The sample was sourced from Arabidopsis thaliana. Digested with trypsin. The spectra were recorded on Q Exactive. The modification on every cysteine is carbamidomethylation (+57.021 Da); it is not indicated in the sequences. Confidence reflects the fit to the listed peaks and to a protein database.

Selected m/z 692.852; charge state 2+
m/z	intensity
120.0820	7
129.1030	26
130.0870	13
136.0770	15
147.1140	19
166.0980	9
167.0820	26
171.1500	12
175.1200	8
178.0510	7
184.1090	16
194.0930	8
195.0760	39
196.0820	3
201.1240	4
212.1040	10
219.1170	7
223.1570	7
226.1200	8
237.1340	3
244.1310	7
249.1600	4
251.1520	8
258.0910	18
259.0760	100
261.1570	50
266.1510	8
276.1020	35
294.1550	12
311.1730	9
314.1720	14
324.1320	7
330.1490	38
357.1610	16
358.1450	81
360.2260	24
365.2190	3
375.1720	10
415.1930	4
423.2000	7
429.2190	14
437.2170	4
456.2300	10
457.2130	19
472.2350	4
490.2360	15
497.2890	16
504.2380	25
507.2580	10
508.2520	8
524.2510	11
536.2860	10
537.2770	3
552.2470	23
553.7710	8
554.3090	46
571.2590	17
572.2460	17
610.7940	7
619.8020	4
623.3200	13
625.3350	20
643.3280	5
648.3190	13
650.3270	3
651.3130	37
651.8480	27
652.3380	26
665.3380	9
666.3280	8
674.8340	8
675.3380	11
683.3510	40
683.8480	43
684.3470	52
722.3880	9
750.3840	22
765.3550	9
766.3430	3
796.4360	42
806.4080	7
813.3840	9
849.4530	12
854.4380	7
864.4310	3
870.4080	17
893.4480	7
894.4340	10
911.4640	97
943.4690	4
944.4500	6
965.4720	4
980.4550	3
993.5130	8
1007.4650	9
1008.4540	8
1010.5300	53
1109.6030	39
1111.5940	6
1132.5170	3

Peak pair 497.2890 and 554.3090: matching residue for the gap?
The two peaks differ by 57.0200; this matches glycine (G), residue mass 57.0215.

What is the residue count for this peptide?
A total of 12 residues.

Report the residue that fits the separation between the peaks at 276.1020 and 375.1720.
The match is valine (V): gap 99.0700, residue mass 99.0684.

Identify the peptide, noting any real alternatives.
QM[Oxidation]VVDIEGHVNK
Probability: 99%

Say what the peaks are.
259.0760 b2-17; 911.4640 y8; 358.1450 b3-17; 1010.5300 y9; 684.3470 prec-17^2; 261.1570 y2; 554.3090 y5; 683.8480 prec-18^2; 796.4360 y7; 683.3510 y6; 1109.6030 y10; 276.1020 b2; 129.1030 y1-18; 504.2380 b9-18^2; 360.2260 y3; 147.1140 y1; 457.2130 b4-17; 258.0910 b2-18; 870.4080 b8-18; 571.2590 b5-18; 572.2460 b5-17; 357.1610 b3-18; 497.2890 y4; 314.1720 int. VVD; 130.0870 y1-17; 456.2300 y8^2; 375.1720 b3; 212.1040 b2-64; 894.4340 y8-17; 813.3840 b7-18; 311.1730 b3-64; 665.3380 y6-18; 1007.4650 b9-18; 666.3280 y6-17; 553.7710 b10-18^2; 1008.4540 b9-17; 993.5130 y9-17; 893.4480 y8-18; 610.7940 b11-18^2; 244.1310 y2-17; 423.2000 int. EGHV; 324.1320 int. EGH; 619.8020 b11^2; 437.2170 int. IEGH; 237.1340 int. HV; 537.2770 y5-17

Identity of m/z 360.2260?
The peak at m/z 360.2260 belongs to y3, i.e. the last 3 residues (VNK), charge 1+.

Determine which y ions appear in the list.
y1, y2, y3, y4, y5, y6, y7, y8, y9 and y10.

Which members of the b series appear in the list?
b2, b3 and b11.